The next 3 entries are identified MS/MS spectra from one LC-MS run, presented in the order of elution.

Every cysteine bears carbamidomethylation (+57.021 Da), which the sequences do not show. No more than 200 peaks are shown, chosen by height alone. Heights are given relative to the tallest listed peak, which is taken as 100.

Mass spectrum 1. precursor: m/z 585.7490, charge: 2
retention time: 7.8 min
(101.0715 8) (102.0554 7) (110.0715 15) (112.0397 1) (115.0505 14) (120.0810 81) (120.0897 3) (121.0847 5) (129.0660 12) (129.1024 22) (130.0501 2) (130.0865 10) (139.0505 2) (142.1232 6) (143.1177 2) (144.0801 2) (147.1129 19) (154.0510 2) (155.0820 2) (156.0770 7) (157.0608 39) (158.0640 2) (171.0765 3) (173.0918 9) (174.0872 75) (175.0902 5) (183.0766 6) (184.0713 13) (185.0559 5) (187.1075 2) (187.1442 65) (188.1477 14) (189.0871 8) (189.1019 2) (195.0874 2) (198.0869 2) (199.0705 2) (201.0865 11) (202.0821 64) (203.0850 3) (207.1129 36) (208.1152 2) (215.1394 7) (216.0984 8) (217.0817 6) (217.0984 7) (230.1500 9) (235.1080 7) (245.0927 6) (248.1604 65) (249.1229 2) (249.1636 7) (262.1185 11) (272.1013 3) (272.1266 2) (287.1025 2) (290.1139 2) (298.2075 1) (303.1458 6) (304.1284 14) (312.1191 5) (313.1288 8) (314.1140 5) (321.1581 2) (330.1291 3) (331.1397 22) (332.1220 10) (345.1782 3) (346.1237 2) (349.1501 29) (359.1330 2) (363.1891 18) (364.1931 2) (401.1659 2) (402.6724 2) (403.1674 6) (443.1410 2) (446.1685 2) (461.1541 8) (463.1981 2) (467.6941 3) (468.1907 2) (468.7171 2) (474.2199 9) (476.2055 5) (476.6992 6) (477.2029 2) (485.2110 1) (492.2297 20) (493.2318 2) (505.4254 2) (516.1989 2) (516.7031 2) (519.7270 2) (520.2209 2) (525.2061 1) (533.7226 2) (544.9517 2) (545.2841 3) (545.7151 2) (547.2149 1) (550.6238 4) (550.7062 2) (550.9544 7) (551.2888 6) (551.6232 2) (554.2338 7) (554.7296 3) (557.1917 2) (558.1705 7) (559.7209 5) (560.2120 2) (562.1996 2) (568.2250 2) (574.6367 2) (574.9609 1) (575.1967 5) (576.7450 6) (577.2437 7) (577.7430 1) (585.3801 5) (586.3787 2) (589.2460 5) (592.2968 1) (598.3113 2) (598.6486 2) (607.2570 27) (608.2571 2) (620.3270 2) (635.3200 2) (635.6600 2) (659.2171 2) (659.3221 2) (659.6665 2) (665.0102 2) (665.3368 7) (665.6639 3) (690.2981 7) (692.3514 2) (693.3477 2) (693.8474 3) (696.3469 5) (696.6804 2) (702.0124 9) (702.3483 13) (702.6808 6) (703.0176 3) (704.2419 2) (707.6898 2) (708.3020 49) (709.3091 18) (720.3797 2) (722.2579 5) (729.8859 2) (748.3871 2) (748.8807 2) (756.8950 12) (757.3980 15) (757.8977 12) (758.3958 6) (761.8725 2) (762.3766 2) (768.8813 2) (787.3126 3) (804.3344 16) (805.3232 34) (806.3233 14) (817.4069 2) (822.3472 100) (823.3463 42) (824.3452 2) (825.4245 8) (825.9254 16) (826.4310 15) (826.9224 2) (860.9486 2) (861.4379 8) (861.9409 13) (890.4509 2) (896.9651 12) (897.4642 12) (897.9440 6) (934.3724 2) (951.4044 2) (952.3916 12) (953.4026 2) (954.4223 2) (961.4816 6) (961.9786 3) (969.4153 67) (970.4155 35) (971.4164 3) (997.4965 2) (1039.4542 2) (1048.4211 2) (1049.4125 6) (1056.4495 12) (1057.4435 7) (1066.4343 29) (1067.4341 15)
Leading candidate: NSFNTDEDTK (99%)
Theoretical neutral mass: 1169.4837 Da
Mass error: -0.2 ppm
Intensity explained: 62%
From protein: UTP--glucose-1-phosphate uridylyltransferase (UGP2, Q16851)
Residues: 163-172
Residues whose order the peaks leave open: none
Fragment matches: y1 147.1129, y2 248.1604, y3 363.1891, y4 492.2297, y5 607.2570, y5^2+ 304.1284, y6 708.3020, y7 822.3472, y8 969.4153, y8^2+ 485.2110, y9 1056.4495, b2 202.0821, b3 349.1501, b4 463.1981, y1-18 129.1024, y1-17 130.0865, y2-18 230.1500, y3-18 345.1782, y4-18 474.2199, y5-18 589.2460, y6-18 690.2981, y7-18 804.3344, y7-17 805.3232, y7-18^2+ 402.6724, y7-17^2+ 403.1674, y8-18 951.4044, y8-17 952.3916, y8-18^2+ 476.2055, y8-17^2+ 476.6992, y9-18^2+ 519.7270, b2-18 184.0713, b2-17 185.0559, b3-18 331.1397, b3-17 332.1220, b4-17 446.1685, b5-17 547.2149, a2 174.0872, a3 321.1581, p-18^2+ 576.7450, internal TD-28 189.0871, internal NT-18 198.0869, internal TD-18 199.0705, internal SF-28 207.1129, internal NT 216.0984, internal TD 217.0817, internal SF-18 217.0984, internal SF 235.1080, internal FN 262.1185, internal TDE 346.1237, internal TDED 461.1541, imm(E) 102.0554, imm(F) 120.0810, imm(F) isotope 121.0847, a2 isotope 175.0902, b2 isotope 203.0850, internal SF-28 isotope 208.1152, y2 isotope 249.1636, y3 isotope 364.1931, y8-17^2+ isotope 477.2029, y4 isotope 493.2318, p-18^2+ isotope 577.2437, p-18^2+ 2nd isotope 577.7430, y5 isotope 608.2571, y6 isotope 709.3091, y7-17 isotope 806.3233, y7 isotope 823.3463, y7 2nd isotope 824.3452, y8-17 isotope 953.4026, y8 isotope 970.4155, y8 2nd isotope 971.4164, y9 isotope 1057.4435

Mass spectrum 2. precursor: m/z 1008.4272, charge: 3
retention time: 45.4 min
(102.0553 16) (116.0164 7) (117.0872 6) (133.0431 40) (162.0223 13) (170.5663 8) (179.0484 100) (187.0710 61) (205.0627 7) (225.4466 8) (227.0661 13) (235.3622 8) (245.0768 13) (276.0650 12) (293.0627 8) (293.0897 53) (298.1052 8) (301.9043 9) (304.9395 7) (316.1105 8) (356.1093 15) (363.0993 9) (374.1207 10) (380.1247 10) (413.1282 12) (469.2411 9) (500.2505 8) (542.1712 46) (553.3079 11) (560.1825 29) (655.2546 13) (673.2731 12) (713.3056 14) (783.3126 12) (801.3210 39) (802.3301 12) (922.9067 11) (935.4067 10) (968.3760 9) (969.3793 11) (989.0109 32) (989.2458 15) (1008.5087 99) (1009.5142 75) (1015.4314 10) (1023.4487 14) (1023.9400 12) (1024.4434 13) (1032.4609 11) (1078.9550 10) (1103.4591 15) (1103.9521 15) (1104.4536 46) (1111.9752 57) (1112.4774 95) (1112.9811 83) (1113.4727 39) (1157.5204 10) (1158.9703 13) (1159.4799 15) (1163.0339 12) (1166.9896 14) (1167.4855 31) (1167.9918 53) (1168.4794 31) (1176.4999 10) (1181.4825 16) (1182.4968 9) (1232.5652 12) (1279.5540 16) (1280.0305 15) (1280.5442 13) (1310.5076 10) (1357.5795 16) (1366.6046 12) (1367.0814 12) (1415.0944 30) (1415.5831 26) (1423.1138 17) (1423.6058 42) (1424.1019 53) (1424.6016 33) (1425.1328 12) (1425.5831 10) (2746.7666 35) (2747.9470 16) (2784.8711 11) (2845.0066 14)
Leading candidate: EDEGEIQPENKEDSIENVRETDSSNC (90%)
Theoretical neutral mass: 3022.2582 Da
Mass error: +0.5 ppm
Intensity explained: 55%
From protein: Shootin-1 (SHTN1, A0MZ66)
Residues: 606-631
Residues whose order the peaks leave open: E1-D2, G4-E5, P8-S14, N17-V18, R19-S23
Fragment matches: y1 179.0484, y2 293.0897, y3 380.1247, y8 968.3760, y10 1181.4825, y11 1310.5076, y12 1423.6058, y19^2+ 1111.9752, y21^2+ 1232.5652, b2 245.0768, b3 374.1207, b5 560.1825, b6 673.2731, b7 801.3210, b25^2+ 1423.1138, y2-17 276.0650, y3-17 363.0993, y19-17^2+ 1103.4591, y20-18^2+ 1166.9896, y20-17^2+ 1167.4855, b2-18 227.0661, b3-18 356.1093, b4-18 413.1282, b5-18 542.1712, b6-18 655.2546, b7-18 783.3126, b24-17^2+ 1357.5795, a1 102.0553, internal EG 187.0710, internal PENK 469.2411, internal PENKED 713.3056, imm(C(cam)) 133.0431, b7 isotope 802.3301, y8 isotope 969.3793, y19-17^2+ isotope 1103.9521, y19^2+ isotope 1112.4774, y19^2+ 2nd isotope 1112.9811, y20-17^2+ isotope 1167.9918, y12 isotope 1424.6016

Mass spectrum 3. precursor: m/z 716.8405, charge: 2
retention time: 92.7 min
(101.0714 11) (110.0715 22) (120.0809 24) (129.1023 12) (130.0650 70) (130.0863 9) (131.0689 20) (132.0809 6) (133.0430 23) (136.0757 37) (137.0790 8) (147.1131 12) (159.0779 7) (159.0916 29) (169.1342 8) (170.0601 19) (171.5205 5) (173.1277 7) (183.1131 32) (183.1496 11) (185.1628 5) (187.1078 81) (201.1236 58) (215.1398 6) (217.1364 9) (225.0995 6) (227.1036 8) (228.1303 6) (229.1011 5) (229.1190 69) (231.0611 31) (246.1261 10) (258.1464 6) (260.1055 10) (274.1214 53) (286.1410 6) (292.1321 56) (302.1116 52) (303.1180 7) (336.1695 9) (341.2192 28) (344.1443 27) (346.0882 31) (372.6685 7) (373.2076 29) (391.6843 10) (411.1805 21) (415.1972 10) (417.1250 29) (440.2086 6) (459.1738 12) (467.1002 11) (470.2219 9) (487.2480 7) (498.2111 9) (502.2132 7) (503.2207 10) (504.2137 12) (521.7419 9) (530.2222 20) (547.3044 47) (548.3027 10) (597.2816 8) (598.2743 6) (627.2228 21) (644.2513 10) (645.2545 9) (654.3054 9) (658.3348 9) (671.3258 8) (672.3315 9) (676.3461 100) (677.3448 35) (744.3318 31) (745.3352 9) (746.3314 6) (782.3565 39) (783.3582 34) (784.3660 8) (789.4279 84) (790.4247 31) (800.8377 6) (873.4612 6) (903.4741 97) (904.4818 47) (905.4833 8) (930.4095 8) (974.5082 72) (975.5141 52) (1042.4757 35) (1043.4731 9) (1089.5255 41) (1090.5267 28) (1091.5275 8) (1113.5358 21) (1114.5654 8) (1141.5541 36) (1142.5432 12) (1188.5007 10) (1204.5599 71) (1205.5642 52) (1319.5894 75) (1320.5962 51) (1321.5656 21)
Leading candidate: IDDDANLERVCL (99%)
Theoretical neutral mass: 1431.6664 Da
Mass error: +0.0 ppm
Intensity explained: 58%
From protein: All-trans-retinol dehydrogenase [NAD(+)] ADH4 (ADH4, P08319)
Residues: 166-177
Residues whose order the peaks leave open: C11-L12
Fragment matches: y2 292.1321, y4 547.3044, y5 676.3461, y6 789.4279, y7 903.4741, y8 974.5082, y9 1089.5255, y10 1204.5599, y11 1319.5894, b2 229.1190, b3 344.1443, b4 459.1738, b6 644.2513, b9 1042.4757, b9^2+ 521.7419, b10 1141.5541, y2-18 274.1214, y5-18 658.3348, b6-17 627.2228, a2 201.1236, internal DD 231.0611, internal VC 260.1055, internal DDD 346.0882, internal DDDA 417.1250, imm(C(cam)) 133.0430, y4 isotope 548.3027, y5 isotope 677.3448, y6 isotope 790.4247, y7 isotope 904.4818, y7 2nd isotope 905.4833, y8 isotope 975.5141, b9 isotope 1043.4731, y9 isotope 1090.5267, y9 2nd isotope 1091.5275, y10 isotope 1205.5642, y11 isotope 1320.5962

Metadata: The sample under study is from Homo sapiens. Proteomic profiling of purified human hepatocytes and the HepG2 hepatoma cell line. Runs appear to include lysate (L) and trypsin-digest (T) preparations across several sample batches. Note that fragmentation was by HCD.